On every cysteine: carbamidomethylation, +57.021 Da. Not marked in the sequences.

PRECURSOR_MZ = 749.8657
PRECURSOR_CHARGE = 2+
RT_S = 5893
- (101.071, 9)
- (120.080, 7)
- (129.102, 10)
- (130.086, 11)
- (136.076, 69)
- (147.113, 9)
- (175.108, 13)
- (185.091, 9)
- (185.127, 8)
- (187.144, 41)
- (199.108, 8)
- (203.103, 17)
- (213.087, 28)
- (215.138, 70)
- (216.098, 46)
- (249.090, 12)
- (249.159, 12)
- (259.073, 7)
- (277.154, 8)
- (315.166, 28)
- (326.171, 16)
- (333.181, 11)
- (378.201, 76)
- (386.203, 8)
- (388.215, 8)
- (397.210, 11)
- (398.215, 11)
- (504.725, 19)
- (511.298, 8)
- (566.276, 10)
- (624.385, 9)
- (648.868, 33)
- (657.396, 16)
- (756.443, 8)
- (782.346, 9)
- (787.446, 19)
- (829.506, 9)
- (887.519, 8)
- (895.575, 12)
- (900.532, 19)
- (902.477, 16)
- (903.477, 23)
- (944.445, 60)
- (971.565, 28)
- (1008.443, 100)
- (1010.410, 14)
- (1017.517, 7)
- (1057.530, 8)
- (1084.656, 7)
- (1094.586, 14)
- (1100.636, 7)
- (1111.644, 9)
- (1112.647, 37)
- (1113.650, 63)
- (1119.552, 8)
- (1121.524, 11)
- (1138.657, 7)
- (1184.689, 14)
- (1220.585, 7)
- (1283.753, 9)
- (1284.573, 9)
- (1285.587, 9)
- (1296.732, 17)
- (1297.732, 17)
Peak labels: 1008.443 y8, 378.201 b3, 215.138 b2, 136.076 Y immonium, 944.445 y8-CH4SO, 187.144 a2, 504.725 y8²⁺, 1121.524 y9, 566.276 y4, 782.346 y6, 1057.530 y9-CH4SO, 1220.585 y10-CH4SO, 120.080 F immonium
Top candidate: TLYLPETDFPM[Oxidation]R (strong, 90%)
Formula: C68H103N15O21S
Monoisotopic mass: 1497.7174 Da
Matched intensity: 39%
Bond coverage: 5 of 11
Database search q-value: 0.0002
Observed mass: 1497.717 Da
Residues whose order the peaks leave open: T1-L2, P5-E6, T7-D8, F9-R12
Probably mixed in: TTPDIALYLLNHK, 2+, precursor 749.91. Ions: 147.113 y1, 203.103 b2, 398.215 y3, 511.298 y4, 624.385 y5, 787.446 y6, 900.532 y7, 971.565 y8, 1296.732 y11

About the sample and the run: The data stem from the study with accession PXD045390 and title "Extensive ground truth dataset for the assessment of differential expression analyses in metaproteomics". Proteins were digested with trypsin. The instrument in this experiment was Orbitrap Exploris 480; ions were fragmented by HCD.